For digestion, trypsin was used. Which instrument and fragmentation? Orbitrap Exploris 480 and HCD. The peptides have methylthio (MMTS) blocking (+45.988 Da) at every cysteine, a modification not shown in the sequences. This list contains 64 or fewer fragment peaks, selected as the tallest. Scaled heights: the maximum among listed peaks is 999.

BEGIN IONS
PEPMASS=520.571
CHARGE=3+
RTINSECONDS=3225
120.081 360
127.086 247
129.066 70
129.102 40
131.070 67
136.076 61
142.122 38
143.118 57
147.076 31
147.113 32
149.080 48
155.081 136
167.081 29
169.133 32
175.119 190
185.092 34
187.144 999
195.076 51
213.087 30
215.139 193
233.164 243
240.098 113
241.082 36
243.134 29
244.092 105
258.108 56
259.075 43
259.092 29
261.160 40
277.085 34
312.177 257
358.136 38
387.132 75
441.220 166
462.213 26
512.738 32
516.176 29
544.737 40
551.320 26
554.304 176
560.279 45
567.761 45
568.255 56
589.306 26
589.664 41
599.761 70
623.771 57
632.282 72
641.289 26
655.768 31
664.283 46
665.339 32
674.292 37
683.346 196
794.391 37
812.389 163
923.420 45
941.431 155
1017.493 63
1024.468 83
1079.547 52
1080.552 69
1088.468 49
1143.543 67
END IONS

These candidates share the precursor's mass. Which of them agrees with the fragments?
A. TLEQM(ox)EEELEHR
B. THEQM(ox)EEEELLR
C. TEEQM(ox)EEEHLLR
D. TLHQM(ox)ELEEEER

Answer: A
Counting the matched b and y ions gives 10 for A, 1 for B, 1 for C and 2 for D.

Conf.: confident, 99%
Peaks accounted for: {"y1+ +R": 175.119, "y2+ +H": 312.177, "y3+ +E": 441.220, "y4+ +L": 554.304, "y5+ +E": 683.346, "y6+ +E": 812.389, "y7+ +E": 941.431, "y8+ +M(ox)": 1088.468, "y8++": 544.737, "b2+ +TL": 215.139, "y5-H2O+": 665.339, "y7-H2O+": 923.420, "y7-H2O++": 462.213, "y8-CH4SO+": 1024.468, "y8-CH4SO++": 512.738, "y9-H2O++": 599.761, "y10-H2O++": 664.283, "a2+": 187.144, "EQ-H2O internal": 240.098, "EE-H2O internal": 241.082, "LE internal": 243.134, "EQ internal": 258.108, "M(ox)E-H2O internal": 259.075, "EE internal": 259.092, "M(ox)E internal": 277.085}